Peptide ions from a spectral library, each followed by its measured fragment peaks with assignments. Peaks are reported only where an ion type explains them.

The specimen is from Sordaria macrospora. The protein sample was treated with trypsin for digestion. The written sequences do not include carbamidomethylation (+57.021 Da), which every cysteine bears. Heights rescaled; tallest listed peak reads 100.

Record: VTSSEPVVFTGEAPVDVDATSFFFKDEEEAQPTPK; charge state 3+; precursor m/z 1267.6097
270.144 19 b3-H2O
296.196 49 internal PVV
312.155 20 internal PVD
357.177 14 b4-H2O
405.161 13 internal TSSE
424.255 27 y4-H2O
442.265 43 y4
476.236 11 a5
486.219 30 b5-H2O
504.230 27 b5
553.301 15 y5-NH3
601.281 10 b6
641.363 20 y6
682.339 23 b7-H2O
700.353 25 b7
770.397 17 y7
781.409 16 b8-H2O
799.420 13 b8
899.445 13 y8
1028.487 19 y9
1143.516 36 y10
1249.099 22 y22²⁺
1271.614 14 y11
1377.648 13 y25²⁺
1418.688 13 y12
1419.659 34 y26-NH3²⁺
1428.164 10 y26²⁺
1501.706 14 y27²⁺
1565.753 30 y13
1713.791 13 y31²⁺
1799.859 14 y15
1800.852 22 y33²⁺
1900.897 16 b19
1971.930 29 y17
2086.962 32 y18
2186.035 17 y19
2301.048 22 y20
2480.149 12 y22-NH3
2568.193 100 y23
2985.354 37 y27-NH3
3083.400 12 y28-H2O
3279.531 10 y30-H2O
Confidence: 99%

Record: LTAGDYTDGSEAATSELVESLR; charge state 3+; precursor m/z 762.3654
171.076 9 internal TS-H2O
173.092 7 internal TA
175.119 19 y1
187.144 20 a2
189.087 7 internal TS
197.129 15 b2-H2O
199.071 14 internal TD-H2O
213.160 2 internal LV
215.139 23 b2
217.082 11 internal TD
268.166 9 b3-H2O
288.203 8 y2
300.120 7 internal TSE-H2O
318.128 3 internal TSE
330.166 3 internal SEL
345.139 3 internal TAGD
375.234 44 y3
440.213 3 b5-H2O
458.223 11 b5
486.266 4 y4-H2O
504.278 74 y4
603.348 100 y5
621.287 6 b6
704.324 4 b7-H2O
716.428 81 y6
722.331 3 b7
837.359 5 b8
845.473 59 y7
894.381 4 b9
932.503 93 y8
963.398 16 b10-H2O
981.413 4 b10
1015.545 3 y9-H2O
1033.557 83 y9
1086.568 15 y10-H2O
1092.449 19 b11-H2O
1104.592 41 y10
1110.456 39 b11
1157.612 10 y11-H2O
1158.600 7 y11-NH3
1163.477 4 b12-H2O
1175.625 20 y11
1181.490 16 b12
1252.526 4 b13
1287.652 3 y12-NH3
Confidence: 99%

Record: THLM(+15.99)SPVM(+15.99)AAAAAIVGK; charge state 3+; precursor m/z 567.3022
129.102 81 y1-H2O
130.086 21 y1-NH3
147.113 25 y1
204.134 24 y2
214.118 12 internal AAA
239.113 17 b2
303.203 34 y3
327.201 12 internal AAAI
352.195 9 b3
416.288 9 y4
465.210 30 b8²⁺
487.324 17 y5
499.232 12 b4
500.729 8 b9²⁺
558.358 31 y6
586.264 67 b5
629.399 92 y7
700.438 42 y8
771.474 63 y9
782.389 100 b7
918.495 28 y10
1000.469 12 b9
Confidence: 99%

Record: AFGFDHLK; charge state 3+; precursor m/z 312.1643
84.080 5 imm K-NH3
86.097 3 imm L/I
110.071 6 imm H
120.081 100 imm F
129.102 3 y1-H2O
130.086 3 y1-NH3
147.112 4 y1
177.102 28 internal FG-CO
191.118 20 a2
205.097 4 internal FG
219.113 1 b2
225.098 1 internal DH-CO
251.151 4 internal HL
253.094 11 internal DH
260.197 5 y2
330.179 1 y5²⁺
366.178 7 internal DHL
397.255 6 y3
400.159 1 internal FDH
457.180 4 internal GFDH
494.271 2 y4-H2O
512.281 11 y4
659.348 2 y5
716.373 6 y6
Confidence: 99%